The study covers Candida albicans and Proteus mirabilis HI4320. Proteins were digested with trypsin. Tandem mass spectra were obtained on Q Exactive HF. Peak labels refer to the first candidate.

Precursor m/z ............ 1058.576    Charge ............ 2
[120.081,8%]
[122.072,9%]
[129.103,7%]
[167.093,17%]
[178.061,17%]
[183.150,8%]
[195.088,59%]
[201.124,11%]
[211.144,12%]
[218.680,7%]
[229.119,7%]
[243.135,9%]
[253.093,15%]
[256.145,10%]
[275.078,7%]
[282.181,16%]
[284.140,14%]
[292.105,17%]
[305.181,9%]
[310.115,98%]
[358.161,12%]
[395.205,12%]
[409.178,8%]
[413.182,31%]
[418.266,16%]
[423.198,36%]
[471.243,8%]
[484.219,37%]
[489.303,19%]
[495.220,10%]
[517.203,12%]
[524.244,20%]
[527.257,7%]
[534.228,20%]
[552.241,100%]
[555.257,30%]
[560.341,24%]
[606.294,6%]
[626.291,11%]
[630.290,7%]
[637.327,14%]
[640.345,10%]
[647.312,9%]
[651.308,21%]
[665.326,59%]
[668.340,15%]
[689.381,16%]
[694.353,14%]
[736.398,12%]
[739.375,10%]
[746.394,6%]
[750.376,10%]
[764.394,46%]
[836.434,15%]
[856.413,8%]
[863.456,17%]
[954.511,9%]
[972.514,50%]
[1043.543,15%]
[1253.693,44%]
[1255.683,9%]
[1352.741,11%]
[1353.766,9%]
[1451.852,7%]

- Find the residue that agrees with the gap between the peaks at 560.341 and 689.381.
  Peak-to-peak difference 129.040; matches glutamate (E), residue mass 129.043.

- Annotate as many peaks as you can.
    305.181 y3 +GTK
  418.266 y4 +L
  489.303 y5 +A
  560.341 y6 +A
  689.381 y7 +E
  972.514 y9 +PW
  1043.543 y10 +A
  1253.693 y12 +PI
  195.088 b2 +GH
  310.115 b3 +D
  423.198 b4 +L
  552.241 b5 +E
  665.326 b6 +I
  764.394 b7 +V
  863.456 b8 +V
  129.103 y1-H2O
  954.511 y9-H2O
  292.105 b3-H2O
  534.228 b5-H2O
  647.312 b6-H2O
  167.093 a2
  395.205 a4
  524.244 a5
  637.327 a6
  736.398 a7
  183.150 internal PI-CO
  201.124 internal DL-CO
  211.144 internal PI
  229.119 internal DL
  243.135 internal LE
  253.093 internal HD
  256.145 internal PW-CO
  282.181 internal PIA
  284.140 internal PW
  358.161 internal DLE
  413.182 internal PWE
  471.243 internal DLEI
  484.219 internal APWE
  495.220 internal HDLE
  555.257 internal PWEAA
  668.340 internal PWEAAL
  694.353 internal PIAPWE

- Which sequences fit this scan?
  - GHDLEIVVPIAPWEAALGTK | 99%

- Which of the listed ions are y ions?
  y3, y4, y5, y6, y7, y9, y10 and y12.

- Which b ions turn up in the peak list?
  b2, b3, b4, b5, b6, b7 and b8.